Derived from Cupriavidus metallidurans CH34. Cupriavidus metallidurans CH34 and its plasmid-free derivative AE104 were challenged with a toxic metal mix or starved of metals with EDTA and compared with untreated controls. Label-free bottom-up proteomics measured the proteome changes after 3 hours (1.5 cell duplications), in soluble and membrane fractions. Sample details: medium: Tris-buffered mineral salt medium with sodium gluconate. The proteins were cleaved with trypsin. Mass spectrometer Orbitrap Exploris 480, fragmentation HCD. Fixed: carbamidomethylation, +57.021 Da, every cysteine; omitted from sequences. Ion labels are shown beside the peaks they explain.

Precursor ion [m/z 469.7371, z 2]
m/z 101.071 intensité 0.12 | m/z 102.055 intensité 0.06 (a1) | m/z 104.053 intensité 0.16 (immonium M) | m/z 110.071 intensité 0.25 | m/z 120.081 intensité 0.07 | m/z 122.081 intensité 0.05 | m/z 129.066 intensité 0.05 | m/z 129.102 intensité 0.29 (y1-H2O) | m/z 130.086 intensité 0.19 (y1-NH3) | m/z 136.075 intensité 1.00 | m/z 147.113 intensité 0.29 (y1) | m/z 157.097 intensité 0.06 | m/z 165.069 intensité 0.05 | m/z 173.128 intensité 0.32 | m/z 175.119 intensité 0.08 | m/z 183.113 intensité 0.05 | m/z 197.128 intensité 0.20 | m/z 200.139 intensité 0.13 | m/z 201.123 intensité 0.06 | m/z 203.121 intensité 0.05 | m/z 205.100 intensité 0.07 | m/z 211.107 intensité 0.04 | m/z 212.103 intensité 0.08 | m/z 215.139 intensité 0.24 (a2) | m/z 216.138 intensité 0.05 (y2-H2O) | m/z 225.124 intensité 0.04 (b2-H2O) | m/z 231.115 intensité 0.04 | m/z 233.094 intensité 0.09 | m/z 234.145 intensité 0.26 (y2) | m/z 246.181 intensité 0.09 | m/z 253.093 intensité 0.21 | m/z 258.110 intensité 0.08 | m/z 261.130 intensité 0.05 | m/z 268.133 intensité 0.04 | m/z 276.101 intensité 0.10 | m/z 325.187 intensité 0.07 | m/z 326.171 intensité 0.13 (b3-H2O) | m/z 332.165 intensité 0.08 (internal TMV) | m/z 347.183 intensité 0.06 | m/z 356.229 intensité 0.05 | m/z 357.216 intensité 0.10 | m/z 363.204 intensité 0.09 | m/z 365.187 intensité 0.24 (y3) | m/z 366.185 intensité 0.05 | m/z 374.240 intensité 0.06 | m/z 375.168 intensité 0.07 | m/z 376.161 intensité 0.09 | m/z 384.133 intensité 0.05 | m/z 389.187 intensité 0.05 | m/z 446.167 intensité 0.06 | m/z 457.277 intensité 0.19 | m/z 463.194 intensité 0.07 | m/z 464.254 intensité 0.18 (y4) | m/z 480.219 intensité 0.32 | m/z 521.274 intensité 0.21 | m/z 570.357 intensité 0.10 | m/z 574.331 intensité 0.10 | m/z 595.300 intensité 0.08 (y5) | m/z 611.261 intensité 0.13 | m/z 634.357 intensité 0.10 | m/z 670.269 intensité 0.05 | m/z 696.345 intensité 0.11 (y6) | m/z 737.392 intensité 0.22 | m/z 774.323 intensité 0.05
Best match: ELTMVMSK
Estimated probability: 0.99
Other contenders: n/a
Mods: none
Calculated monoisotopic mass: 937.4613 Da
Mass error: -1.7 ppm
Cleavages seen: 6 of 7
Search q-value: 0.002
Source protein: Extra-cytoplasmic Solute Receptor (bug, Q1LS60)
Measured neutral mass: 937.460 Da
Stretches of unproven order: E1-L2
Looks chimeric with: NIHDMYLM(+15.99)QVK, 3+, precursor 469.90. Ions: y2 246.181, y3 374.240, b4 480.219, y4 521.274, b5 611.261, y5 634.357, b6 774.323